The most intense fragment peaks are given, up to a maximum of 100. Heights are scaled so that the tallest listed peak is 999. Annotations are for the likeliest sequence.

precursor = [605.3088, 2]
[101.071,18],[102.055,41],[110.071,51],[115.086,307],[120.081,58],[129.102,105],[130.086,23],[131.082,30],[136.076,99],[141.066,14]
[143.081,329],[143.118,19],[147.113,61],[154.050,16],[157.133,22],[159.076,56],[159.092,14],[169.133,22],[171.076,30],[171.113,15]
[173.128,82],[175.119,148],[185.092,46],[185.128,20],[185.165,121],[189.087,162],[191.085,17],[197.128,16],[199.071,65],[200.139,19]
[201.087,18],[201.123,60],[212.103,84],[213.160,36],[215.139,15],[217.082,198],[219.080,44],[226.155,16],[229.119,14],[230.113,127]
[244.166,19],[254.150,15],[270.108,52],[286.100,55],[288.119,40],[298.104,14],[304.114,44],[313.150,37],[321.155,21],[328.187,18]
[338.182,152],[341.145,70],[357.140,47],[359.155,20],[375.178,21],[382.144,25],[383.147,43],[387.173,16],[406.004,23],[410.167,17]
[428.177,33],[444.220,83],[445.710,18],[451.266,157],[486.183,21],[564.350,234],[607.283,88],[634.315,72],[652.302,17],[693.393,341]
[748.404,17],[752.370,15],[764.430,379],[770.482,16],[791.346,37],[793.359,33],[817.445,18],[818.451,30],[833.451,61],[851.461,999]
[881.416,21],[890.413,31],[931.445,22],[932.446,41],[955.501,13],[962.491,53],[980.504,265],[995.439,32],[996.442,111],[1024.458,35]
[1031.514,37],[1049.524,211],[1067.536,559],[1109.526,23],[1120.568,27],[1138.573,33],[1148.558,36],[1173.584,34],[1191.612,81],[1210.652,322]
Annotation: 175.119: y1, 338.182: y2, 451.266: y3, 564.350: y4, 693.393: y5, 764.430: y6, 851.461: y7, 980.504: y8, 1067.536: y9, 1138.573: y10, 143.081: b2, 230.113: b3, 359.155: b4, 321.155: y2-NH3, 833.451: y7-H2O, 962.491: y8-H2O, 1049.524: y9-H2O, 1120.568: y10-H2O, 212.103: b3-H2O, 341.145: b4-H2O, 428.177: b5-H2O, 115.086: a2, 131.082: internal AS-CO, 141.066: internal AS-H2O, 159.076: internal AS, 189.087: internal SE-CO, 199.071: internal SE-H2O, 201.087: internal AE, 217.082: internal SE, 270.108: internal ASE-H2O, 288.119: internal ASE, 304.114: internal SES, 102.055: E immonium, 136.076: Y immonium
Best candidate: AASESAELLYR [very strong, 99%]
Calculated mass: 1208.6037 Da
Backbone bonds with an ion: 10 of 10
Observed mass: 1208.603 Da
Order not fixed by the main ion series: none

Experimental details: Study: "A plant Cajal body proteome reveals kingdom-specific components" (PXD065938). Biological source: Nicotiana benthamiana. Sample details: material: leaf nuclear fractions and isolated Cajal bodies; extract: fluorescence-activated sorted nuclei and particles, crosslink reversed; method: label-free, Orbitrap Exploris 480, top20 HCD; pooled peak list. Cleavage enzyme: trypsin. Note that fragments of known charge are reported as if singly charged.